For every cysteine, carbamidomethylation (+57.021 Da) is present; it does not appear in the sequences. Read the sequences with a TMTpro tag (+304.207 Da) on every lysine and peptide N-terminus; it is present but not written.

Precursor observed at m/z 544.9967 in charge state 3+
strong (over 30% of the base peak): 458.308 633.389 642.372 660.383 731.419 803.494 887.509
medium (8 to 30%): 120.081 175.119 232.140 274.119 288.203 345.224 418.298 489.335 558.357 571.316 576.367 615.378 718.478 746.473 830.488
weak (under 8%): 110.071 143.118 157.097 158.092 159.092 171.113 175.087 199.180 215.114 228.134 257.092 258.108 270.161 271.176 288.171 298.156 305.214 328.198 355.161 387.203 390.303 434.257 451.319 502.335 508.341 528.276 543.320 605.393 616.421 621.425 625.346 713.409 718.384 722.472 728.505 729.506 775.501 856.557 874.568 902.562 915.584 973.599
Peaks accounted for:
m/z 143.12: internal GL-CO
m/z 157.10: internal GV
m/z 158.09: y1-NH3+
m/z 159.09: imm(W)
m/z 171.11: internal GL
m/z 175.12: y1+
m/z 215.11: y2-NH3+
m/z 228.13: internal GLG
m/z 232.14: y2+
m/z 274.12: internal AW(ox)
m/z 305.21: intact tag
m/z 328.20: y3-NH3+
m/z 345.22: y3+
m/z 387.20: internal AW(ox)I
m/z 390.30: a1+
m/z 418.30: b1+
m/z 458.31: y4+
m/z 489.34: b2+
m/z 558.36: b3-H2O+
m/z 576.37: b3+
m/z 605.39: a4+
m/z 615.38: b4-H2O+
m/z 633.39: b4+
m/z 660.38: y5+
m/z 718.48: a5+
m/z 731.42: y6+
m/z 746.47: b5+
m/z 775.50: a6+
m/z 803.49: b6+
m/z 830.49: y7+
m/z 874.57: a7+
m/z 887.51: y8+
m/z 902.56: b7+
m/z 973.60: b8+
Peptide: IASGLGVAW(ox)IIGR
Est. probability: 0.90
Modified residues: oxidation on W9; Chemical formula: C69[13C]7H126N18[15N]2O19; Calculated monoisotopic mass: 1631.9684 Da; Error: -0.1 ppm; Explained intensity: 78%; Bond coverage: 12 of 12

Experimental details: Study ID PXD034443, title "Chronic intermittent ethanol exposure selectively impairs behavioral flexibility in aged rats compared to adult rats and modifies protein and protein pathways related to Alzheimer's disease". The sample under study is from Rattus norvegicus. Recorded for this sample: material: hippocampus; time: young adult (8 weeks old at start); tmt mix: ethanol gavage and water gavage rats; fraction: 23. The peptides come from proteins digested with trypsin. Run on Q Exactive HF.